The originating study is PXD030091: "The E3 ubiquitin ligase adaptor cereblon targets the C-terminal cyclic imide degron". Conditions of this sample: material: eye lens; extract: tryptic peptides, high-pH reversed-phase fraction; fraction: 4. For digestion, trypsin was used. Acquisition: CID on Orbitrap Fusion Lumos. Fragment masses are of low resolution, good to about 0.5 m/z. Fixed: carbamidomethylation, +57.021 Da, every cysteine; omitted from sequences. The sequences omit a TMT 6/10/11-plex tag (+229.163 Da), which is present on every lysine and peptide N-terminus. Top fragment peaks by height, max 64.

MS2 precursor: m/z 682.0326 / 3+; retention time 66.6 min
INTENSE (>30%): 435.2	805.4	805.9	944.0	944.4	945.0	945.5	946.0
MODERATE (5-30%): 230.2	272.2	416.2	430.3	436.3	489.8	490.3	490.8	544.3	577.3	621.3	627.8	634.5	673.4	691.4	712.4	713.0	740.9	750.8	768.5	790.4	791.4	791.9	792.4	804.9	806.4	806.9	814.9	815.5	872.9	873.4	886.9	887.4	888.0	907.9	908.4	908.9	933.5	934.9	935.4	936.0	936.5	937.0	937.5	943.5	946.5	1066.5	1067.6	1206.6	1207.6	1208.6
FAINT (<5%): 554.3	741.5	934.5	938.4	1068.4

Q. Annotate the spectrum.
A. 272.2 y2+ +PR; 435.2 y3+ +Y; 621.3 y5+ +GE; 489.8 y6++ +K; 554.3 y7++ +E; 627.8 y8++ +F; 750.8 y10++ +FV; 814.9 y11++ +Q; 416.2 b2+ +GE; 544.3 b3+ +Q; 691.4 b4+ +F; 790.4 b5+ +V; 1066.5 b7+ +FE; 712.4 b8++ +K; 740.9 b9++ +G; 805.9 b10++ +E; 886.9 b11++ +Y; 935.4 b12++ +P; 673.4 b4-H2O+; 436.3 y3+ M+1

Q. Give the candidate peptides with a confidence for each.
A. GEQFVFEKGEYPR
Confidence: 99%
Close rivals: -